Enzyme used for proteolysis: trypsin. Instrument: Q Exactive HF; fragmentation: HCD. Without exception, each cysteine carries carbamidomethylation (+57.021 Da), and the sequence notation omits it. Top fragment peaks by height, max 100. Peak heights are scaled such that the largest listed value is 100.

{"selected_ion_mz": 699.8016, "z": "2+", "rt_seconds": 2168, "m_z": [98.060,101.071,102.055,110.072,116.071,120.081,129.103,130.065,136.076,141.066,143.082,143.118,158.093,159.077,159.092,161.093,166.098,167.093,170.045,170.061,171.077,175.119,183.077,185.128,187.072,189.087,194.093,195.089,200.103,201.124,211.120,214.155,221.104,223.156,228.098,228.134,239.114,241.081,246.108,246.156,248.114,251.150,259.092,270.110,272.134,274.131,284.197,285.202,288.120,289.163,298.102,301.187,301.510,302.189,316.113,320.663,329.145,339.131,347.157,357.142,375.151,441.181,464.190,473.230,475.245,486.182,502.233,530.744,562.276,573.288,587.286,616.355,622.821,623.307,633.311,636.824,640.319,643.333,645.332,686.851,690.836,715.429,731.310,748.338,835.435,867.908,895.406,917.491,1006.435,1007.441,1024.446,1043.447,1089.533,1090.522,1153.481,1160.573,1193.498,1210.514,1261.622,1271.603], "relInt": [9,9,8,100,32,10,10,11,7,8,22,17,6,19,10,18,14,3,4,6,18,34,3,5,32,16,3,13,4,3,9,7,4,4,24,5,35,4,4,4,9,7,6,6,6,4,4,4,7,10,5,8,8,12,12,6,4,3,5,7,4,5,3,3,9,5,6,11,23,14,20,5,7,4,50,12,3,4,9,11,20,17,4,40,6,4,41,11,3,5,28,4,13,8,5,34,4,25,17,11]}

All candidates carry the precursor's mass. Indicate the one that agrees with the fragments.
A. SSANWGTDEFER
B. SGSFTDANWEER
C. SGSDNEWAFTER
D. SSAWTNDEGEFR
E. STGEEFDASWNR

The answer is E, STGEEFDASWNR. Tally of matched b and y ions: 3 for A, 1 for B, 2 for C, 3 for D and 13 for E.

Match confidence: very strong
Identified fragments: 102.055: Imm-E, 120.081: Imm-F, 158.093: y1-NH3, 159.092: Imm-W, 161.093: a2, 171.077: b2-H2O, 175.119: y1, 189.087: b2, 228.098: b3-H2O, 246.108: b3, 270.110: internal TGE-H2O, 272.134: y2-NH3, 288.120: internal TGE, 289.163: y2, 298.102: internal GEE-H2O, 316.113: internal GEE, 347.157: a4, 357.142: b4-H2O, 375.151: b4, 475.245: y3, 486.182: b5-H2O, 562.276: y4, 633.311: y5, 731.310: y6-NH3, 748.338: y6, 895.406: y7, 1006.435: y8-H2O, 1024.446: y8, 1153.481: y9, 1193.498: y10-NH3, 1210.514: y10